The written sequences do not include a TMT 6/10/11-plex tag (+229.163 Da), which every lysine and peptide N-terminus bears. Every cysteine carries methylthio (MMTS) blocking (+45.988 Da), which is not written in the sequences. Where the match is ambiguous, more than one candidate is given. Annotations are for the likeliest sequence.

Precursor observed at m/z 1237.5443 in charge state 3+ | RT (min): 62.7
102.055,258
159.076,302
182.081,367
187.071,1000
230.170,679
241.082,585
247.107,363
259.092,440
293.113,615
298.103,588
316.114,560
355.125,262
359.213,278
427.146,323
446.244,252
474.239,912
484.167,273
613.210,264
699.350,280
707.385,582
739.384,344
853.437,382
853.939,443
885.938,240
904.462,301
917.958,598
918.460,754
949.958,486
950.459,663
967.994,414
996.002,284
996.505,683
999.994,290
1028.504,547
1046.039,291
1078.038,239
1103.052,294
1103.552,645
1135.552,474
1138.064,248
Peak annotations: 182.081 is y1, 359.213 is b1, 474.239 is b2, 739.384 is b9²⁺, 949.958 is b12²⁺, 293.113 is y2-H2O, 699.350 is b5-CH4SO, 446.244 is a2, 102.055 is imm E, 230.170 is tag ion, 950.459 is b12²⁺+i
Sequences that fit:
1. EDM(ox)AALEKDYEEVGVDSVEGEGEEEGEEY, 0.60
Precursor neutral mass: 3709.611 Da

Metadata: The sample under study is from Mus musculus. Sample conditions: strain: C57BL/6J; material: quadriceps muscle; extract: TiO2 phosphopeptide enrichment (acetyl-lysine flow-through); sex: female; mixed groups: young, aged, aged + Corylin, pooled reference. The proteins were cleaved with trypsin. Instrument = Orbitrap Fusion Lumos.